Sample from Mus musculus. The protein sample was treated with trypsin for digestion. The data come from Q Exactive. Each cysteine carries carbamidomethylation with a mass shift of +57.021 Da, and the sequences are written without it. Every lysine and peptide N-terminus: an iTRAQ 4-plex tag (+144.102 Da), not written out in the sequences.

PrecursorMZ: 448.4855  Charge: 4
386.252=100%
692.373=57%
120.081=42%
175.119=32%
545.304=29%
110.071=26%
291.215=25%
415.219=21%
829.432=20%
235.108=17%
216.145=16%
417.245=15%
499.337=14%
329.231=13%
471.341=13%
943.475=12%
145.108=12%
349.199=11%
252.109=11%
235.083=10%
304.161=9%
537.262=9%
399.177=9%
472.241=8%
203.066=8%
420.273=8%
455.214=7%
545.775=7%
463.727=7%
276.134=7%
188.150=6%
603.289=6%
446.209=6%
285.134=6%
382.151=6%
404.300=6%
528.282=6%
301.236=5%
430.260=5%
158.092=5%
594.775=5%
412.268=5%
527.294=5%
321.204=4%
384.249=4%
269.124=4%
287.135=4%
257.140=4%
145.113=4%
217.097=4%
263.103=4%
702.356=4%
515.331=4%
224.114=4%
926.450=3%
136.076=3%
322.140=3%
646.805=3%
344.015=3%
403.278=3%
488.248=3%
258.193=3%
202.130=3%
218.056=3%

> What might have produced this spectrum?
  ALGISN[+0.9840]FNHFQIER (98%)

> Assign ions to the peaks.
- 110.071: immonium H
- 120.081: immonium F
- 145.108: cleaved tag
- 158.092: y1-NH3
- 175.119: y1
- 188.150: a1
- 203.066: int. SN[+0.9840]
- 216.145: b1
- 224.114: int. NH-CO
- 235.108: int. N[+0.9840]F-CO
- 252.109: int. NH
- 257.140: int. HF-CO
- 263.103: int. N[+0.9840]F
- 276.134: int. FQ
- 285.134: int. HF
- 287.135: y2-NH3
- 301.236: a2
- 304.161: y2
- 329.231: b2
- 386.252: b3
- 399.177: int. FNH
- 415.219: y6^2
- 417.245: y3
- 463.727: y7-NH3^2
- 471.341: a4
- 472.241: y7^2
- 499.337: b4
- 527.294: y4-H2O
- 528.282: y4-NH3
- 537.262: y8-NH3^2
- 545.304: y4
- 545.775: y8^2
- 594.775: y9-NH3^2
- 603.289: y9^2
- 646.805: y10^2
- 692.373: y5
- 829.432: y6
- 926.450: y7-NH3
- 943.475: y7

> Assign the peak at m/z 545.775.
m/z 545.775 is assigned as y8^2, that is, the last 8 residues (FNHFQIER), charge 2+.

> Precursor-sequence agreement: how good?
The error is -5.8 ppm, given a calculated m/z of 448.4881.